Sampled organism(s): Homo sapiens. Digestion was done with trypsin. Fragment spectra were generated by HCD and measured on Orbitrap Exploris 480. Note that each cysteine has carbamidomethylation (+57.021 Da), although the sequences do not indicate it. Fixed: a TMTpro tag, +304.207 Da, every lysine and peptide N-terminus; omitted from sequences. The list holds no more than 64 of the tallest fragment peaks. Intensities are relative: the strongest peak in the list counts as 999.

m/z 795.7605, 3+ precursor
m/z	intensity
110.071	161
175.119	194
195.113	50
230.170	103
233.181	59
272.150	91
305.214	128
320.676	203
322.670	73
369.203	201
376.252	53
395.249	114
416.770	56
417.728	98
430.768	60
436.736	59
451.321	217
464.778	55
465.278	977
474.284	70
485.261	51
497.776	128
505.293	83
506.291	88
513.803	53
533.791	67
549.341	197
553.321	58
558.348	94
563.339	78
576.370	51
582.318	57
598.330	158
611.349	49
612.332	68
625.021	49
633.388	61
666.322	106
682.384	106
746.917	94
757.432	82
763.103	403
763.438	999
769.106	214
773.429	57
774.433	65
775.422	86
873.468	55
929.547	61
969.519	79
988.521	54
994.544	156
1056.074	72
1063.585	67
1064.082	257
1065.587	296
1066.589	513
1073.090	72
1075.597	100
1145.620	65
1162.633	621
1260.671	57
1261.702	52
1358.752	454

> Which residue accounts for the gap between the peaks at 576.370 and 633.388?
gap=57.018; residue=glycine (G); residue mass=57.021

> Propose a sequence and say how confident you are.
ALSGRAS[Phospho]PVPAPSSGLHAAVR (firm, 99%)

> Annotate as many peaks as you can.
110.071 -> Imm-H, 175.119 -> y1+, 305.214 -> whole tag, 376.252 -> b1+, 395.249 -> b5++, 430.768 -> b6++, 465.278 -> b7-H3PO4++, 497.776 -> y10++, 513.803 -> b8-H3PO4++, 553.321 -> y5+, 563.339 -> b9-H3PO4++, 576.370 -> b3+, 612.332 -> b9++, 633.388 -> b4+, 763.103 -> p-H3PO4+++, 763.438 -> p-H3PO4+++ isotope, 929.547 -> b7-H3PO4+, 994.544 -> y10+, 1065.587 -> y11+, 1162.633 -> y12+, 1261.702 -> y13+, 1358.752 -> y14+